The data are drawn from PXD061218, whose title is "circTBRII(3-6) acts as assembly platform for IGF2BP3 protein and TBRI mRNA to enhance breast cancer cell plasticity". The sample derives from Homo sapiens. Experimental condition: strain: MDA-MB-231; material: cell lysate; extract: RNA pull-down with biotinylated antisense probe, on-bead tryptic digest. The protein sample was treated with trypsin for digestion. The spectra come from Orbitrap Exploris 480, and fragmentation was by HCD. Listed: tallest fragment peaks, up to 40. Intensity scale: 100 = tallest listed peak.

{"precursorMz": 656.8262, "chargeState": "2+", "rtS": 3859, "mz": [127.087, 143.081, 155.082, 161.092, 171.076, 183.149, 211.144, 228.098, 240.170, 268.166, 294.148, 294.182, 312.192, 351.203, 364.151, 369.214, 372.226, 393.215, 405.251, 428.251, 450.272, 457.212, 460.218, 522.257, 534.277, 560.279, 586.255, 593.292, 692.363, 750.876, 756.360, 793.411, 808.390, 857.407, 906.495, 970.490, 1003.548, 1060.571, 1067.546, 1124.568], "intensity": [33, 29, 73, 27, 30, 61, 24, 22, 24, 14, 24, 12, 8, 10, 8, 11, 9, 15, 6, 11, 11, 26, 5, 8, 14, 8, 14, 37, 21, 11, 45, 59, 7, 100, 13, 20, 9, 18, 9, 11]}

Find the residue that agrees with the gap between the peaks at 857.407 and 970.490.
A difference of 113.083 is observed; it matches leucine or isoleucine (L/I), residue mass 113.084.

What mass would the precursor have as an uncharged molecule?
M = (m/z − 1.00728) × 2 = 1311.638 Da.

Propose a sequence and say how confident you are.
STGPITVAEYM(+15.99)K (0.99)

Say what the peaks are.
a2 161.09, b2-H2O 171.08, b3-H2O 228.10, int(GPI) 268.17, y2 294.15, int(PIT-H2O) 294.18, int(PIT) 312.19, int(AEY) 364.15, int(TGPI) 369.21, y3-CH4SO 393.22, y3 457.21, y4-CH4SO 522.26, y9++ 534.28, y4 586.26, y5-CH4SO 593.29, y6-CH4SO 692.36, y6 756.36, y7-CH4SO 793.41, y7 857.41, y8-CH4SO 906.50, y8 970.49, y9-CH4SO 1003.55, y10-CH4SO 1060.57, y9 1067.55, y10 1124.57

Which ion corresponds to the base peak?
m/z 857.407 is y7: the last 7 residues (TVAEYMK), charge 1+.

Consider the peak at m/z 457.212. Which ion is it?
You are looking at y3 at m/z 457.212, which corresponds to the last 3 residues (YMK), charge 1+.

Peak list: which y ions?
y2, y3, y4, y6, y7, y8, y9 and y10.